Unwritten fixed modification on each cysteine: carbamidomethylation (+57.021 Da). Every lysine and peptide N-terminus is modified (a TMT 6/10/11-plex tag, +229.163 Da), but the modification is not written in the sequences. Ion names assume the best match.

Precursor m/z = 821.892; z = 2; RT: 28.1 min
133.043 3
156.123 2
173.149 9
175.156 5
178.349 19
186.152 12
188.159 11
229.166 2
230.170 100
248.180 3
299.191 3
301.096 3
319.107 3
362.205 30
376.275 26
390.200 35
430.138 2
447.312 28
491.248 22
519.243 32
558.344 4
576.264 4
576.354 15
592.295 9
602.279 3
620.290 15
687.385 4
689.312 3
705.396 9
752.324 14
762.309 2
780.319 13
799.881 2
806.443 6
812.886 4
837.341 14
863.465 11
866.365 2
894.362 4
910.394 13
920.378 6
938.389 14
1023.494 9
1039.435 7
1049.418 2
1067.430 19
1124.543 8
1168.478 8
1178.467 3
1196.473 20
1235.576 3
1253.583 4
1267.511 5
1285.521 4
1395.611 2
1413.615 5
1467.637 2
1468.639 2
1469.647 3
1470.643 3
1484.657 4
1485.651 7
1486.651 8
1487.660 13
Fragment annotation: y1 at 376.275; y2 at 447.312; y3 at 576.354; y4 at 705.396; y5 at 806.443; y6 at 863.465; y7 at 1023.494; y8 at 1124.543; y9 at 1253.583; b1 at 390.200; b2 at 519.243; b3 at 620.290; b4 at 780.319; b5 at 837.341; b6 at 938.389; b7 at 1067.430; b8 at 1196.473; b9 at 1267.511; y3-H2O at 558.344; y4-H2O at 687.385; y9-H2O at 1235.576; b3-H2O at 602.279; b4-H2O at 762.309; b6-H2O at 920.378; b7-H2O at 1049.418; b8-H2O at 1178.467; a1 at 362.205; a2 at 491.248; a3 at 592.295; a4 at 752.324; a6 at 910.394; a7 at 1039.435; a8 at 1168.478; precursor-H2O 2+ at 812.886; TCG-H2O internal at 301.096; TCG internal at 319.107; Imm-C(cam) at 133.043; tag ion at 230.170
Top hit: CETCGTEEAK - almost certain
Bond coverage: 9 of 9 | Observed mass: 1641.769 Da | Residues whose order the peaks leave open: none

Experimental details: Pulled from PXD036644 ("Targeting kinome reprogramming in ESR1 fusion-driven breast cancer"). Organisms in this study: Homo sapiens and Mus musculus. Sample details: material: patient-derived xenograft tumor; clinical group: ER-positive breast cancer; fraction: 05. Digestion of the proteins employed trypsin. Tandem mass spectra were obtained on LTQ Orbitrap by means of HCD fragmentation.